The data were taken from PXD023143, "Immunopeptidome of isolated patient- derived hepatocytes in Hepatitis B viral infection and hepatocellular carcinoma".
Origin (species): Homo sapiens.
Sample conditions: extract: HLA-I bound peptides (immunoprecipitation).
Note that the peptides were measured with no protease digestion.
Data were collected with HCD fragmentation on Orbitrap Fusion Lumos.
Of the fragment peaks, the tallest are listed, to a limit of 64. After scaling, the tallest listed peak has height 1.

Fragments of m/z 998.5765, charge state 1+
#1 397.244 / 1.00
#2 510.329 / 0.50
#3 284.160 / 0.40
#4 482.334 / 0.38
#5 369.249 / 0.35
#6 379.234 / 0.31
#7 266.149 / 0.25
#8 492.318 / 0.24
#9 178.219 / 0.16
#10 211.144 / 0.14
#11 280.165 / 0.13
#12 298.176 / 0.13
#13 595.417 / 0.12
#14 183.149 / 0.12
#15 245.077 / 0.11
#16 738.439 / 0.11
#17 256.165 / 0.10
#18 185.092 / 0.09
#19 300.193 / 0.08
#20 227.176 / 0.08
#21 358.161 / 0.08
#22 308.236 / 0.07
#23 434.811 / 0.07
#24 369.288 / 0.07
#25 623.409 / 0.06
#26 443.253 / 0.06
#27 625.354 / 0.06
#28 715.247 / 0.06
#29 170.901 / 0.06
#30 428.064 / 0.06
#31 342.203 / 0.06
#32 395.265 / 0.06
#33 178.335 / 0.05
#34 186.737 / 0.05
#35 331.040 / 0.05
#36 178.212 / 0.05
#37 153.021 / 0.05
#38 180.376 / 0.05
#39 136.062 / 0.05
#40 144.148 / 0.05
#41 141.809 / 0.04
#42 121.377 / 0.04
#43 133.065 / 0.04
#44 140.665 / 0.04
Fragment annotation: [(211.144, "b2"), (298.176, "b3"), (397.244, "b4"), (510.329, "b5"), (623.409, "b6"), (738.439, "b7"), (358.161, "y3-H2O"), (379.234, "b4-H2O"), (492.318, "b5-H2O"), (183.149, "a2"), (369.249, "a4"), (482.334, "a5"), (595.417, "a6"), (185.092, "int(PS)"), (227.176, "int(LI)"), (245.077, "int(DE)"), (266.149, "int(PSV-H2O)"), (284.160, "int(PSV)"), (300.193, "int(SVL)"), (342.203, "int(LID)"), (625.354, "int(PSVLID)")]
Candidate peptides: {"LPSVLIDEL": 0.99}
Monoisotopic mass: 997.5696 Da; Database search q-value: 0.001; Species: Homo sapiens; Order taken from the database: L1-P2, E8-L9